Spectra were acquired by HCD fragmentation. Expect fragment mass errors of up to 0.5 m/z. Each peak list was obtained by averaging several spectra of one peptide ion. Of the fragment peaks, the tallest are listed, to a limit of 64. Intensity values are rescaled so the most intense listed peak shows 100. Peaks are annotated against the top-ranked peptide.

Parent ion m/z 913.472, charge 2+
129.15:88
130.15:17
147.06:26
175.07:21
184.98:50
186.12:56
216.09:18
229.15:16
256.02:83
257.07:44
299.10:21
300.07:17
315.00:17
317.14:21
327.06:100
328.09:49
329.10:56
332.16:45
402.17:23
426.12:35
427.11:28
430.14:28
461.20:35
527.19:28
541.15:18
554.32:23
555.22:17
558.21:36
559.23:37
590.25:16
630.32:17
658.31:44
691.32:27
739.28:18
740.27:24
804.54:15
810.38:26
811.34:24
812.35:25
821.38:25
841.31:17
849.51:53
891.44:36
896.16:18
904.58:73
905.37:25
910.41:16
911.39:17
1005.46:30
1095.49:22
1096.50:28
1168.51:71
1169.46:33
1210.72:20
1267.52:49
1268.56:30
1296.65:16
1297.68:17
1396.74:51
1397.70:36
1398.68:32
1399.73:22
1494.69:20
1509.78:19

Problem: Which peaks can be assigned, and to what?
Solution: 147.06: y1; 186.12: b2; 299.10: b3-H2O; 317.14: b3; 332.16: y3; 402.17: a4; 430.14: b4; 461.20: y4; 541.15: b5-H2O; 559.23: b5; 590.25: y5; 630.32: a6; 658.31: b6; 691.32: y6; 821.38: b7; 849.51: y15 2+; 891.44: y8; 904.58: p-H2O 2+; 1005.46: y9; 1168.51: y10; 1169.46: y10 iso1; 1267.52: y11; 1268.56: y11 iso1; 1396.74: y12; 1397.70: y12 iso1; 1494.69: b13; 1509.78: y13

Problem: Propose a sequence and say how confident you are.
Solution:
* KGMLEVYNSLTEEGKK (prob. 99%)

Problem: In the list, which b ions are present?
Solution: b2, b3, b4, b5, b6, b7 and b13.